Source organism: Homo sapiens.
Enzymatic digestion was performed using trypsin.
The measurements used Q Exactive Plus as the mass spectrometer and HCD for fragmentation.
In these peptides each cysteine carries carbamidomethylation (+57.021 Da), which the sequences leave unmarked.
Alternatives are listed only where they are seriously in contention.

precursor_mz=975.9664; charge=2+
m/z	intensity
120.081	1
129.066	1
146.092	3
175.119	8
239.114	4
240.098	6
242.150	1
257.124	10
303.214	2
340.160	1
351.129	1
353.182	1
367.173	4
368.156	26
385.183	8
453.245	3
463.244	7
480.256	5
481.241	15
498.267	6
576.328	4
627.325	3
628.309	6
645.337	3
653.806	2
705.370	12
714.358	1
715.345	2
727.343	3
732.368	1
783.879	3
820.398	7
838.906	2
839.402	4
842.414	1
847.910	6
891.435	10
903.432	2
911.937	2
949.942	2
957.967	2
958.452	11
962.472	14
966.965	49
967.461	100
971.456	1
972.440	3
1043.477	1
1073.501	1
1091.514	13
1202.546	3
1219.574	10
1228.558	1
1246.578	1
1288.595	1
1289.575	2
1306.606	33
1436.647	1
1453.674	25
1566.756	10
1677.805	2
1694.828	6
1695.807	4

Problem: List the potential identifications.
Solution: QQQLFSQEAADEICKR
Match probability: 0.99

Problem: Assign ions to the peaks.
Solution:
967.461: prec-NH3++
966.965: prec-H2O++
1306.606: y11
368.156: b3-NH3
1453.674: y12
481.241: b4-NH3
962.472: y8
1091.514: y9
705.370: y5
257.124: b2
1566.756: y13
891.435: y7
1219.574: y10
385.183: b3
175.119: y1
463.244: y3
820.398: y6
1694.828: y14
240.098: b2-NH3
628.309: b5-NH3
847.910: y14++
498.267: b4
480.256: b4-H2O
576.328: y4
839.402: y14-NH3++
239.114: b2-H2O
367.173: b3-H2O
645.337: b5
627.325: b5-H2O
727.343: y12++
1202.546: y10-NH3
972.440: b8-NH3
783.879: y13++
715.345: b6-NH3
653.806: y11++
903.432: y15-NH3++
838.906: y14-H2O++
1289.575: y11-NH3
911.937: y15++
303.214: y2
242.150: internal QL
1288.595: y11-H2O
1043.477: b9-NH3
1228.558: b11-H2O
1436.647: y12-NH3
714.358: b6-H2O
120.081: imm(F)
971.456: b8-H2O
1073.501: y9-H2O
1246.578: b11
842.414: b7-H2O
732.368: b6

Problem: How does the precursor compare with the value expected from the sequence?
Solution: Compared with the calculated m/z (975.9705), the error amounts to -4.2 ppm.

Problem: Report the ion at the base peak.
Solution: m/z 967.461: prec-NH3++, the whole peptide after loss of ammonia.